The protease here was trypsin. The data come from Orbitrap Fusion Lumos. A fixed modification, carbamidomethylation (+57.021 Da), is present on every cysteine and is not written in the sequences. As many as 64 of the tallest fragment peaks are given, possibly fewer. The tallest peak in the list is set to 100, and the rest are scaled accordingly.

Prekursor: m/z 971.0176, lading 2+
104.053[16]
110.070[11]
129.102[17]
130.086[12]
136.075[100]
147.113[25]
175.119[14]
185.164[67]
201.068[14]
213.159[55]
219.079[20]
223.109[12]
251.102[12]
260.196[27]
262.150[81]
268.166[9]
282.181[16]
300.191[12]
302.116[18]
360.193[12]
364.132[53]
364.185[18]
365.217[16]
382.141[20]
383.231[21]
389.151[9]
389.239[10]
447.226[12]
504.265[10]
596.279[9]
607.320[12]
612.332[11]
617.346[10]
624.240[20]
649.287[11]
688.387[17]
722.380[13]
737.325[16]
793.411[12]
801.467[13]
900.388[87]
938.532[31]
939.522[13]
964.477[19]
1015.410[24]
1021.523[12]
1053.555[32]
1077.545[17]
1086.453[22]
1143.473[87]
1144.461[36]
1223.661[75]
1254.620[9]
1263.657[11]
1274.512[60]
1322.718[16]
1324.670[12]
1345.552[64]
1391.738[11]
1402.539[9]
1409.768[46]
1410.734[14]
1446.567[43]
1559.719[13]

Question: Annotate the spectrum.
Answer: 147.113: y1 +K, 260.196: y2 +I, 389.239: y3 +E, 504.265: y4 +D, 617.346: y5 +L, 688.387: y6 +A, 801.467: y7 +L, 938.532: y8 +H, 1053.555: y9 +D, 1223.661: y11 +GI, 612.332: y11++, 1322.718: y12 +V, 1409.768: y13 +S, 213.159: b2 +VI, 300.191: b3 +S, 129.102: y1-H2O, 130.086: y1-NH3, 1391.738: y13-H2O, 282.181: b3-H2O, 383.231: b4-H2O, 185.164: a2, 104.053: M immonium, 110.070: H immonium

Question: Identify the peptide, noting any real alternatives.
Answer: VISTMSVGIDHLALDEIK
How sure: 0.99